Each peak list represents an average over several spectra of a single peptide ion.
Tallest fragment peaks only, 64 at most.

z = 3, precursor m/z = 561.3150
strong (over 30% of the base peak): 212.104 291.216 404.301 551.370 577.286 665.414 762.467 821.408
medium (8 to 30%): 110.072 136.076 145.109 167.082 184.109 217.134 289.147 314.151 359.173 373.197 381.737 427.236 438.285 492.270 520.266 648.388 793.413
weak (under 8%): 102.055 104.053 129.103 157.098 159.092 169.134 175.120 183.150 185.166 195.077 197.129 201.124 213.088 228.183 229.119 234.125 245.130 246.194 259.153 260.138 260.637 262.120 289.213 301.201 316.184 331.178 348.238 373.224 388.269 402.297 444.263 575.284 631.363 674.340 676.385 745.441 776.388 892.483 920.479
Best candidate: [iTRAQ4plex]-NNFGPFVPNFLK[iTRAQ4plex]
How sure: 99%
Modifications: an iTRAQ 4-plex tag on the N-terminus and an iTRAQ 4-plex tag on K12
Bond coverage: 11 of 11
Order not shown by the fragments: none
Ions assigned:
m/z 145.109: tag ion
m/z 169.134: internal-VP-CO
m/z 184.109: internal-PN-CO
m/z 197.129: internal-VP
m/z 212.104: internal-PN
m/z 217.134: internal-PF-CO
m/z 234.125: internal-NF-CO
m/z 245.130: internal-PF
m/z 259.153: b1
m/z 262.120: internal-NF
m/z 291.216: y1
m/z 359.173: internal-PNF
m/z 373.197: b2
m/z 373.224: y5-NH3(2+)
m/z 381.737: y5(2+)
m/z 404.301: y2
m/z 492.270: a3
m/z 520.266: b3
m/z 551.370: y3
m/z 577.286: b4
m/z 648.388: y4-NH3
m/z 665.414: y4
m/z 674.340: b5
m/z 745.441: y5-NH3
m/z 762.467: y5
m/z 793.413: a6
m/z 821.408: b6
m/z 892.483: a7
m/z 920.479: b7

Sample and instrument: This one is from Plasmodium falciparum. These are HCD spectra.